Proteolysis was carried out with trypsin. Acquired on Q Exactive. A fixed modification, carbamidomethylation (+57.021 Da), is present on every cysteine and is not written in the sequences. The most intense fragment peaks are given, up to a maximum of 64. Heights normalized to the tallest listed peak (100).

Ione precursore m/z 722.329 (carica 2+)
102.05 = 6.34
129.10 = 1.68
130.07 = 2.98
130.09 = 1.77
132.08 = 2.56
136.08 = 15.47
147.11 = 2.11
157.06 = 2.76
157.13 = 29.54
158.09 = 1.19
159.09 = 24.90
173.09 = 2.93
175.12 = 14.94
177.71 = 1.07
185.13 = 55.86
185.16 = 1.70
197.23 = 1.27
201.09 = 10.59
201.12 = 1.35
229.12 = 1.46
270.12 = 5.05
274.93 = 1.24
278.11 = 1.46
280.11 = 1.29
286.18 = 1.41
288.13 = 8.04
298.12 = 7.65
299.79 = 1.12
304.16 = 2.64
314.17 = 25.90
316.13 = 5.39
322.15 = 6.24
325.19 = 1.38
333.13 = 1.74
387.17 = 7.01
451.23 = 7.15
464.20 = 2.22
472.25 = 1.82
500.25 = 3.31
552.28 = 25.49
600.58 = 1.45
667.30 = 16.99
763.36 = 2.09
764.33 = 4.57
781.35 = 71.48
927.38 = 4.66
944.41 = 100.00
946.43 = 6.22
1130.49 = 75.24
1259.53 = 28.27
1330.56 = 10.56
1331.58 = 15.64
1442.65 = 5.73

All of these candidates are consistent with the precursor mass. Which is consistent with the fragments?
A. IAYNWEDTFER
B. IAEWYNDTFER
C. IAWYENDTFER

B = IAEWYNDTFER.

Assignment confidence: 99%
Peak annotations:
ion	m/z
E immonium	102.05
Y immonium	136.08
a2	157.13
y1-NH3	158.09
W immonium	159.09
int(AE-CO)	173.09
y1	175.12
b2	185.13
int(AE)	201.09
int(YN)	278.11
a3	286.18
int(EW-CO)	288.13
int(EW-H2O)	298.12
y2	304.16
b3	314.17
int(EW)	316.13
int(AEW)	387.17
y3	451.23
y7-NH3^2	464.20
a4	472.25
b4	500.25
y4	552.28
y5	667.30
y6-NH3	764.33
y6	781.35
y7-NH3	927.38
y7	944.41
y8	1130.49
y9	1259.53
y10	1330.56